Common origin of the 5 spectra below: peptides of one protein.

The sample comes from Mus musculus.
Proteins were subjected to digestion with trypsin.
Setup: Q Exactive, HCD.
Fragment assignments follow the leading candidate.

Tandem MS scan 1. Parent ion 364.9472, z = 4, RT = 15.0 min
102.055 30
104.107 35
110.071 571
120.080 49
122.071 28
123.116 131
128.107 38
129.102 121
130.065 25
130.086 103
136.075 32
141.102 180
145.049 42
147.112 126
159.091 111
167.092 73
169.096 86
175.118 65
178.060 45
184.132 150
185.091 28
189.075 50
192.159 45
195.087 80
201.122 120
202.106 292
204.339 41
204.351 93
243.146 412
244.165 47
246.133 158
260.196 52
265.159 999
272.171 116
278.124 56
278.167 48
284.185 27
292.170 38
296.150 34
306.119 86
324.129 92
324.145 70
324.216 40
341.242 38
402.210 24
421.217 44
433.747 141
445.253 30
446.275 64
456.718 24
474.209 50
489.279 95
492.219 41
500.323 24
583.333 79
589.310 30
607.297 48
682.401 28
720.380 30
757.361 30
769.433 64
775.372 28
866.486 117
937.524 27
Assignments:
- E immonium, 102.055
- H immonium, 110.071
- y1-H2O, 129.102
- y1-NH3, 130.086
- y1, 147.112
- W immonium, 159.091
- a2, 201.122
- y2, 260.196
- y4++, 292.170
- b6++, 296.150
- int. EGH-H2O, 306.119
- int. EGH, 324.129
- int. PSVH, 421.217
- y7++, 433.747
- y3, 446.275
- y4, 583.333
- int. PAPSVH, 589.310
- int. PSVHW, 607.297
- y5, 682.401
- int. PSVHWL, 720.380
- b8-H2O, 757.361
- y6, 769.433
- b8, 775.372
- y7, 866.486
- y8, 937.524
Leading candidate: VEGHPAPSVHWLK 99%

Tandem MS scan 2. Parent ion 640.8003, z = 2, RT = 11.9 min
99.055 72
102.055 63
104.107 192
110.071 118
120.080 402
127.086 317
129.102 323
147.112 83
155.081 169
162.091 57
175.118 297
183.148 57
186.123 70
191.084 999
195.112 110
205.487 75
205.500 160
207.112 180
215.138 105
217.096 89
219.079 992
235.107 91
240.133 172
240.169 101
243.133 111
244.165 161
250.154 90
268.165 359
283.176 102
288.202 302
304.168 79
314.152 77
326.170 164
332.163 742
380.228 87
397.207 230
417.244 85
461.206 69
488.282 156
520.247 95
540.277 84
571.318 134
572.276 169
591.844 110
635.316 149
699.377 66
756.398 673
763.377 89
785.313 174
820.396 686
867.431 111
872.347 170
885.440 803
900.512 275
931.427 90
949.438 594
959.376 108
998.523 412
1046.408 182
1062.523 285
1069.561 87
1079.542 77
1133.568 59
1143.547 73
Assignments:
- E immonium, 102.055
- b2-CH4SO, 155.081
- y1, 175.118
- a2, 191.084
- int. LE-CO, 215.138
- b2, 219.079
- int. LE, 243.133
- b3-CH4SO, 268.165
- y2, 288.202
- a3, 304.168
- b3-H2O, 314.152
- b3, 332.163
- b4-CH4SO, 397.207
- y3, 417.244
- b4, 461.206
- y4, 488.282
- y5-CH4SO, 571.318
- y5, 635.316
- y6-CH4SO, 699.377
- y7-CH4SO, 756.398
- y6, 763.377
- y7, 820.396
- y8-CH4SO, 885.440
- y8-H2O, 931.427
- y8, 949.438
- y9-CH4SO, 998.523
- y9, 1062.523
- y10-CH4SO, 1069.561
- y10, 1133.568
Leading candidate: M[Oxidation]ALEGQM[Oxidation]AELR 99%

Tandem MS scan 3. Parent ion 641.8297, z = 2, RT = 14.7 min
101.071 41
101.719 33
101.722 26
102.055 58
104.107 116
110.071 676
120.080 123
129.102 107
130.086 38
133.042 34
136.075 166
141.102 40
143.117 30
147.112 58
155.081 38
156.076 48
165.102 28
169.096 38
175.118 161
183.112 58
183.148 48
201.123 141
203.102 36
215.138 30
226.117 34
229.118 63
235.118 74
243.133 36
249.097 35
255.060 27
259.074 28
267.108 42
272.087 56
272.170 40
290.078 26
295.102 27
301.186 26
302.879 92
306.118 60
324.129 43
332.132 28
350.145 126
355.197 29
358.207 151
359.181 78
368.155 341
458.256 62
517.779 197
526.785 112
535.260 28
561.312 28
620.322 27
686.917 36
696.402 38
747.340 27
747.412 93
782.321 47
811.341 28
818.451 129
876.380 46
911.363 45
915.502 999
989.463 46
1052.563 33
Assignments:
- E immonium, 102.055
- H immonium, 110.071
- int. PA-CO, 141.102
- int. PA, 169.096
- y1, 175.118
- int. VT-H2O, 183.112
- int. VT, 201.123
- a2, 203.102
- int. HP, 235.118
- int. EH-H2O, 249.097
- int. EH, 267.108
- b3-H2O, 350.145
- int. PASV, 355.197
- b3, 368.155
- y8++, 458.256
- y9-H2O++, 517.779
- y9++, 526.785
- y4, 561.312
- y6, 747.412
- y7, 818.451
- y8, 915.502
- y9, 1052.563
Leading candidate: TEHPASVVTWR 99%

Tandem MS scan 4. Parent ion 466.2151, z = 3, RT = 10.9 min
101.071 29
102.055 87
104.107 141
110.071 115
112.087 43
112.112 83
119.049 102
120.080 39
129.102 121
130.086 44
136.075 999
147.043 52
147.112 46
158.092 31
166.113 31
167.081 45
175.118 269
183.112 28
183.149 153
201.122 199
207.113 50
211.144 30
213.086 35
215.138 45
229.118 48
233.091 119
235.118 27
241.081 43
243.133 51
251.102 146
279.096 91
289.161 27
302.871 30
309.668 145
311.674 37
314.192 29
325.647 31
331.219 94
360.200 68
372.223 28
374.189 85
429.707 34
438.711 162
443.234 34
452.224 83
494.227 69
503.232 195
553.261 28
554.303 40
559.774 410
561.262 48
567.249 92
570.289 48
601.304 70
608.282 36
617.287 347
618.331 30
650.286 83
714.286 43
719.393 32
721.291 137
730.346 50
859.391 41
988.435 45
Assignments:
- E immonium, 102.055
- R-NH3 immonium, 112.087
- Y immonium, 136.075
- y1-NH3, 158.092
- y2++, 166.113
- y1, 175.118
- int. DI-CO, 201.122
- int. IE-CO, 215.138
- int. DI, 229.118
- int. IE, 243.133
- a2, 251.102
- b2, 279.096
- y5++, 309.668
- y2-NH3, 314.192
- y2, 331.219
- y6++, 374.189
- y7-H2O++, 429.707
- y7++, 438.711
- y3-NH3, 443.234
- y8-H2O++, 494.227
- y8++, 503.232
- y9++, 559.774
- y5-NH3, 601.304
- y10-H2O++, 608.282
- y10++, 617.287
- y5, 618.331
- y6-NH3, 730.346
- y7-NH3, 859.391
- y8-NH3, 988.435
Leading candidate: YDIEEEGTERR 99%

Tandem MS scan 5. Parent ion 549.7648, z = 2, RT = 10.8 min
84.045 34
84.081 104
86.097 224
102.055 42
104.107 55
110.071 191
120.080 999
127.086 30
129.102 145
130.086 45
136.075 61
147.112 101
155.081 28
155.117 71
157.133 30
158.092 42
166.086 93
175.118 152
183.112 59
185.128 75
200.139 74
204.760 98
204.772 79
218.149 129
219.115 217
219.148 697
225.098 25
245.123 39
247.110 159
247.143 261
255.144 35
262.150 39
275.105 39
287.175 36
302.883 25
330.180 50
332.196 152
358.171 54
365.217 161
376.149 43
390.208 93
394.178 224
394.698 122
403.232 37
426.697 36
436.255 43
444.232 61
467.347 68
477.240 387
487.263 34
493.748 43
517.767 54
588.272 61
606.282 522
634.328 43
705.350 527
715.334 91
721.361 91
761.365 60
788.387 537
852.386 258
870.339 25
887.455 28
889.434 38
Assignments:
- E-H2O immonium, 84.045
- E immonium, 102.055
- F immonium, 120.080
- y1-NH3, 158.092
- y1, 175.118
- int. VM[Oxidation]-CO, 219.115
- a2, 219.148
- y2-NH3, 245.123
- int. VM[Oxidation], 247.110
- b2, 247.143
- y2, 262.150
- b3-CH4SO, 330.180
- int. M[Oxidation]VE, 376.149
- y4, 390.208
- b3, 394.178
- y8-CH4SO++, 394.698
- y8++, 426.697
- y5, 477.240
- prec-CH4SO++, 517.767
- y6-H2O, 588.272
- y6, 606.282
- y7, 705.350
- y8-CH4SO, 788.387
- y8, 852.386
- y9-CH4SO, 887.455
Leading candidate: FVM[Oxidation]VESGASR 99%

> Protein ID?
Obscurin (Obscn, A2AAJ9).